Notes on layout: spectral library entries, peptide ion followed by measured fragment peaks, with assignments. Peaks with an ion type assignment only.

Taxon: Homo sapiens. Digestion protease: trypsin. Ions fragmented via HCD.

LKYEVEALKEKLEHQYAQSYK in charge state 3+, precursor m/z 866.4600
- (110.071 : 1) [immonium H]
- (129.102 : 93) [y1-H2O+]
- (130.086 : 2) [y1-NH3+]
- (136.075 : 7) [immonium Y]
- (147.112 : 4) [y1+]
- (242.186 : 24) [b2+]
- (265.119 : 2) [int YE-CO]
- (292.165 : 3) [y2-H2O+]
- (293.112 : 7) [int YE]
- (310.175 : 2) [y2+]
- (387.237 : 2) [b3-H2O+]
- (392.178 : 3) [int YEV]
- (397.208 : 8) [y3+]
- (405.249 : 9) [b3+]
- (413.239 : 2) [int VEAL]
- (512.747 : 2) [y8++]
- (525.268 : 3) [y4+]
- (534.295 : 3) [b4+]
- (596.303 : 4) [y5+]
- (633.355 : 3) [b5+]
- (753.364 : 2) [y12-H2O++]
- (759.367 : 8) [y6+]
- (762.393 : 8) [b6+]
- (826.416 : 6) [y13++]
- (828.762 : 11) [y20+++]
- (829.097 : 19) [y20+++ 13C]
- (833.443 : 6) [b7+]
- (855.967 : 3) [b14++]
- (860.784 : 14) [prec-NH3+++]
- (882.961 : 6) [y14++]
- (887.428 : 7) [y7+]
- (918.492 : 10) [y15++]
- (983.002 : 20) [y16++]
- (1024.496 : 15) [y8+]
- (1032.528 : 15) [y17++]
- (1088.065 : 3) [y18-H2O++]
- (1088.558 : 7) [y18-NH3++]
- (1097.058 : 18) [y18++]
- (1153.535 : 6) [y9+]
- (1170.088 : 9) [y19-NH3++]
- (1178.596 : 62) [y19++]
- (1179.096 : 100) [y19++ 13C]
- (1226.133 : 4) [b20++]
Reliability: near certain, 99%

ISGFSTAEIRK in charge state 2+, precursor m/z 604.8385
- (120.080 : 16) [immonium F]
- (147.112 : 5) [y1+]
- (173.130 : 26) [a2+]
- (183.112 : 4) [b2-H2O+]
- (201.125 : 32) [b2+]
- (240.136 : 23) [b3-H2O+]
- (258.147 : 15) [b3+]
- (292.132 : 10) [int SGF]
- (303.217 : 10) [y2+]
- (377.221 : 31) [a4+]
- (379.163 : 4) [int SGFS]
- (402.737 : 11) [y7++]
- (405.216 : 4) [b4+]
- (416.302 : 17) [y3+]
- (476.270 : 13) [y8++]
- (495.776 : 5) [y9-H2O++]
- (504.782 : 46) [y9++]
- (539.297 : 7) [y10-H2O++]
- (545.347 : 14) [y4+]
- (548.299 : 79) [y10++]
- (595.837 : 15) [prec-H2O++]
- (616.384 : 27) [y5+]
- (717.433 : 40) [y6+]
- (786.454 : 4) [y7-H2O+]
- (804.464 : 100) [y7+]
- (951.534 : 16) [y8+]
- (1008.556 : 75) [y9+]
- (1095.589 : 53) [y10+]
Reliability: near certain, 99%

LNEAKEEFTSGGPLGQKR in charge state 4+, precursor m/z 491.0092
- (120.081 : 63) [immonium F]
- (127.086 : 4) [int GP-CO]
- (145.061 : 4) [int SG]
- (155.081 : 6) [int GP]
- (161.092 : 7) [int TS-CO]
- (171.076 : 5) [int TS-H2O]
- (175.119 : 27) [y1+]
- (189.087 : 6) [int TS]
- (200.139 : 12) [a2+]
- (211.108 : 19) [b2-NH3+]
- (212.104 : 5) [int GGP]
- (216.098 : 10) [int NE-CO]
- (221.128 : 5) [int FT-CO]
- (226.082 : 6) [int NE-H2O]
- (228.134 : 33) [b2+]
- (231.114 : 4) [int FT-H2O]
- (244.093 : 21) [int NE]
- (244.651 : 5) [y4++]
- (249.123 : 6) [int FT]
- (303.214 : 6) [y2+]
- (315.130 : 9) [int NEA]
- (329.180 : 5) [a3+]
- (340.151 : 6) [b3-NH3+]
- (349.719 : 56) [y6++]
- (357.176 : 6) [b3+]
- (369.718 : 5) [y7-NH3++]
- (378.230 : 37) [y7++]
- (406.740 : 62) [y8++]
- (411.188 : 6) [b4-NH3+]
- (431.272 : 11) [y3+]
- (450.257 : 100) [y9++]
- (458.227 : 6) [int EAKE]
- (471.268 : 6) [y4-NH3+]
- (488.294 : 81) [y4+]
- (500.781 : 55) [y10++]
- (511.941 : 10) [y14+++]
- (534.255 : 4) [int KEEF]
- (535.621 : 10) [y15+++]
- (535.955 : 13) [y15+++ 13C]
- (565.308 : 6) [y11-H2O++]
- (574.314 : 20) [y11++]
- (578.632 : 10) [y16+++]
- (601.378 : 31) [y5+]
- (616.647 : 22) [y17+++]
- (616.981 : 33) [y17+++ 13C]
- (629.833 : 8) [y12-H2O++]
- (638.836 : 13) [y12++]
- (668.328 : 7) [b6-NH3+]
- (685.345 : 7) [b6+]
- (694.350 : 10) [y13-H2O++]
- (698.431 : 44) [y6+]
- (703.357 : 23) [y13++]
- (703.857 : 25) [y13++ 13C]
- (755.453 : 18) [y7+]
- (767.407 : 11) [y14++]
- (797.370 : 11) [b7-NH3+]
- (802.930 : 12) [y15++]
- (812.474 : 37) [y8+]
- (814.388 : 6) [b7+]
- (899.506 : 31) [y9+]
- (944.437 : 5) [b8-NH3+]
- (961.457 : 4) [b8+]
- (1000.548 : 6) [y10+]
Reliability: near certain, 99%

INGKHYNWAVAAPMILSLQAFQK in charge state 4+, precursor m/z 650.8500
- (120.081 : 9) [immonium F]
- (129.103 : 7) [y1-H2O+]
- (130.087 : 11) [y1-NH3+]
- (147.113 : 14) [y1+]
- (159.092 : 3) [immonium W]
- (171.113 : 3) [int AV]
- (173.129 : 13) [int LS-CO]
- (183.113 : 4) [int LS-H2O]
- (199.181 : 4) [int IL-CO]
- (201.105 : 7) [int PM-CO]
- (201.123 : 11) [int LS]
- (219.113 : 3) [int AF]
- (227.175 : 3) [int IL]
- (228.135 : 4) [b2+]
- (229.101 : 18) [int PM]
- (240.135 : 5) [int AAP]
- (242.150 : 10) [int LQ]
- (257.161 : 8) [a3+]
- (258.145 : 12) [y2-NH3+]
- (275.172 : 11) [y2+]
- (276.134 : 10) [int FQ]
- (313.188 : 3) [int LQA]
- (342.185 : 14) [int PMI]
- (347.172 : 5) [int QAF]
- (367.715 : 3) [y6++]
- (371.175 : 3) [int AAPM]
- (400.223 : 4) [int SLQA]
- (413.220 : 2) [int APMI]
- (422.241 : 27) [y3+]
- (455.269 : 3) [int PMIL]
- (467.774 : 5) [y8++]
- (474.917 : 2) [b13+++]
- (493.278 : 39) [y4+]
- (542.306 : 3) [int PMILS]
- (542.770 : 3) [b9++]
- (556.285 : 3) [b15+++]
- (592.305 : 7) [b10++]
- (604.311 : 27) [y5-NH3+]
- (621.337 : 44) [y5+]
- (627.824 : 10) [b11++]
- (654.338 : 3) [b12-H2O++]
- (654.832 : 8) [b12-NH3++]
- (663.342 : 56) [b12++]
- (711.870 : 14) [b13++]
- (712.371 : 15) [b13++ 13C]
- (717.395 : 2) [y6-NH3+]
- (734.421 : 42) [y6+]
- (768.877 : 5) [b14-NH3++]
- (777.390 : 65) [b14++]
- (803.445 : 3) [y7-H2O+]
- (804.429 : 9) [y7-NH3+]
- (821.453 : 100) [y7+]
- (825.426 : 4) [b15-NH3++]
- (833.932 : 32) [b15++]
- (890.473 : 3) [b16++]
- (916.528 : 6) [y8-H2O+]
- (917.519 : 5) [y8-NH3+]
- (924.986 : 7) [b17-H2O++]
- (925.485 : 11) [b17-NH3++]
- (933.998 : 3) [b17++]
- (934.536 : 35) [y8+]
- (1047.625 : 6) [y9+]
- (1183.605 : 5) [b10+]
- (1254.652 : 4) [b11+]
- (1325.678 : 12) [b12+]
Reliability: near certain, 99%